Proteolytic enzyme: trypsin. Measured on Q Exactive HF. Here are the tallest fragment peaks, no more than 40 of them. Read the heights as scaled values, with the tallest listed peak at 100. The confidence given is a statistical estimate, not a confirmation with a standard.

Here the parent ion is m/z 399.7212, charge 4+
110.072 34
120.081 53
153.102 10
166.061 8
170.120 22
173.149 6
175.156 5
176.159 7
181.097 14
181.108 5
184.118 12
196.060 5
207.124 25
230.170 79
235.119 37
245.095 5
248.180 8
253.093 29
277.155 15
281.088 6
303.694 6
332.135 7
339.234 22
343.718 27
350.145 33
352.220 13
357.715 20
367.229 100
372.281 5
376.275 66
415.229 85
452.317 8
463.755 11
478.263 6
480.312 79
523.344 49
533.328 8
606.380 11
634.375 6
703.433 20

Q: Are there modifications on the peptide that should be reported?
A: Yes. To be listed: a TMT 6/10/11-plex tag on the N-terminus, oxidation on M7 and a TMT 6/10/11-plex tag on K9.

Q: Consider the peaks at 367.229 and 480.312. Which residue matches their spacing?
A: The spacing comes out at 113.083. That corresponds to leucine or isoleucine (L/I), residue mass 113.084.

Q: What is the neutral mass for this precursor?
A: Taking the proton mass 1.00728 off the m/z and then multiplying by 4 gives 1594.856 Da.

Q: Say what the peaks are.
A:
- 376.275: y1 +K[TMT6plex]
- 523.344: y2 +F
- 367.229: b1 +[TMT6plex]-H
- 184.118: b1^2
- 480.312: b2 +L
- 357.715: b4^2 +PH
- 415.229: b5^2 +D
- 277.155: b5^3
- 463.755: b6^2 +P
- 606.380: y3-CH4SO
- 703.433: y4-CH4SO
- 339.234: a1
- 452.317: a2
- 207.124: int PH-CO
- 235.119: int PH
- 245.095: int PM[Oxidation]
- 253.093: int HD
- 350.145: int PHD
- 110.072: imm. H
- 120.081: imm. F
- 230.170: cleaved tag

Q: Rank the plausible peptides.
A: [TMT6plex]-HLPHDPM[Oxidation]FK[TMT6plex], 99%

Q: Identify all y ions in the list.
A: y1 and y2.